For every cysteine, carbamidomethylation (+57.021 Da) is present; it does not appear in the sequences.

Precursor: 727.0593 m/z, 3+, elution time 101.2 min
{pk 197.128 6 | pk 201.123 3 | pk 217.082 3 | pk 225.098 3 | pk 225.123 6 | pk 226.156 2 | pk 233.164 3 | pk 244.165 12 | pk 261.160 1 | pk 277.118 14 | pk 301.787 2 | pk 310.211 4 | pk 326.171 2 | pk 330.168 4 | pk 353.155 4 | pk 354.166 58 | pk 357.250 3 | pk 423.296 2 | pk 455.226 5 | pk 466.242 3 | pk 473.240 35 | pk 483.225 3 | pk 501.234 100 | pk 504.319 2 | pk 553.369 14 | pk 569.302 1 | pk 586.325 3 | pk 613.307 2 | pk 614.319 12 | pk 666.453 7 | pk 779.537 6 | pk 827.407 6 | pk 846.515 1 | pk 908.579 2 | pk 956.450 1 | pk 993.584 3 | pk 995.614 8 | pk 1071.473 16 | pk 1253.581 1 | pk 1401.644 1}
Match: SHQLFDVEDISELLPVLPK
Match confidence: 99%
Calculated monoisotopic mass: 2178.1572 Da | Precursor error: -0.5 ppm | Matched intensity: 27% | Backbone bonds with an ion: 14 of 18 | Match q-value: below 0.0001 | From protein: F-box protein (SMACR_08440, A0A8S8ZHA0) | Location: 456-474
Peak assignments: 1071.473 b9; 553.369 y5; 244.165 y2; 995.614 y9; 666.453 y6; 827.407 b7; 779.537 y7; 330.168 internal ISE; 310.211 internal LPV; 353.155 b3; 225.098 b2; 357.250 y3; 466.242 b4; 613.307 b5; 908.579 y8; 226.156 y2-H2O; 423.296 internal LLPV; 956.450 b8; 1253.581 b11-H2O

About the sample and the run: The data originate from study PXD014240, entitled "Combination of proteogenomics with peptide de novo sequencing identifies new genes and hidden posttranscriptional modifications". The sample originates from Sordaria macrospora. Sample details: strain: R19027 (wild type); genotype: wild type; genome: PRJNA391581; material: mycelium; time: 7 days; medium: BMM liquid medium; method: trypsin digestion, pH 8. Proteins were proteolysed with trypsin.